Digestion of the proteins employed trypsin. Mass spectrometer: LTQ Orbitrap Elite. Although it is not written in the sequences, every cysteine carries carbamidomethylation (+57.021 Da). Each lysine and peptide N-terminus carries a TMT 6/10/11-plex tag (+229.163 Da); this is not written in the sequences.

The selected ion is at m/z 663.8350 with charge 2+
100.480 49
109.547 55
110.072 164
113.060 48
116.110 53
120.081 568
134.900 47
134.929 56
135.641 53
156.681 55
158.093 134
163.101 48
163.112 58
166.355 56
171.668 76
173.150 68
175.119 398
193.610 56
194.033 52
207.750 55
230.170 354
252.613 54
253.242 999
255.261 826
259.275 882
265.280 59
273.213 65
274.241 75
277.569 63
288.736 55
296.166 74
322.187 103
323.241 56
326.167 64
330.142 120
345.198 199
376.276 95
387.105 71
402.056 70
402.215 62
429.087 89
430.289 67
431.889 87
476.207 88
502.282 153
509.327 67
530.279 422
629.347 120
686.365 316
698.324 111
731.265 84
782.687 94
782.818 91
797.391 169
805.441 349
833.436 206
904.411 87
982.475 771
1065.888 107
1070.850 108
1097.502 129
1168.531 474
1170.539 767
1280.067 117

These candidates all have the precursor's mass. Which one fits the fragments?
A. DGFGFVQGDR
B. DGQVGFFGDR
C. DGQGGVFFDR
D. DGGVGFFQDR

DGQVGFFGDR, labeled B. How many b and y ions does each candidate match? 4 for A, 10 for B, 6 for C and 4 for D.

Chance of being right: 99%
Interpreted peaks: y1 175.119, y6 698.324, y7 797.391, y9 982.475, b1 345.198, b2 402.215, b3 530.279, b4 629.347, b5 686.365, b6 833.436, y1-NH3 158.093, y3-NH3 330.142, a3 502.282, a6 805.441, immonium F 120.081, intact tag 230.170